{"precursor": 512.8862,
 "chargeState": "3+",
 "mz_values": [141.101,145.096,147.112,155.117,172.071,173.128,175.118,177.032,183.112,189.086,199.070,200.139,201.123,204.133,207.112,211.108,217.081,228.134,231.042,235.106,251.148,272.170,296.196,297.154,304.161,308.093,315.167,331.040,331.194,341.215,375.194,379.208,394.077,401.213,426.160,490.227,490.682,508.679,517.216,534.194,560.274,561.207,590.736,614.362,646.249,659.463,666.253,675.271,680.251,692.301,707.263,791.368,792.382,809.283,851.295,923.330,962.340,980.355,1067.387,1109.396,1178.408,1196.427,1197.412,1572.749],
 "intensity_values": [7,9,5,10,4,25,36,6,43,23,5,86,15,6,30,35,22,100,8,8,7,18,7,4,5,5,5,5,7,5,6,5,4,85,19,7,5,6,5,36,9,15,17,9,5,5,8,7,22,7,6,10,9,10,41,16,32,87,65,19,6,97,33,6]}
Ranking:
  INISEGNC(+305.07)PER (prob. 0.90)
Elemental formula: C59H97N19O25S2
Precursor mass error: +1.5 ppm
Observed mass: 1535.637 Da
Order not shown by the fragments: I1-N2
Fragment annotation: 172.071 -> int. GN, 173.128 -> int. IS-CO, 175.118 -> y1+, 183.112 -> int. IS-H2O, 189.086 -> int. SE-CO, 199.070 -> int. SE-H2O, 200.139 -> a2+, 201.123 -> int. IS, 211.108 -> b2-NH3+, 217.081 -> int. SE, 228.134 -> b2+, 297.154 -> int. NIS-H2O, 304.161 -> y2+, 315.167 -> int. NIS, 341.215 -> b3+, 401.213 -> y3+, 490.682 -> y6++, 646.249 -> y9-H2O++, 809.283 -> y4+, 923.330 -> y5+, 962.340 -> y6-H2O+, 980.355 -> y6+, 1109.396 -> y7+, 1178.408 -> y8-H2O+, 1196.427 -> y8+

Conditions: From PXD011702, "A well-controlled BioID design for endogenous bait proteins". The sample derives from Homo sapiens. The protease here was trypsin. The mass spectrometer used for acquisition was Q Exactive. Processing: isotope clusters collapsed and converted to charge 1; other peaks left as measured.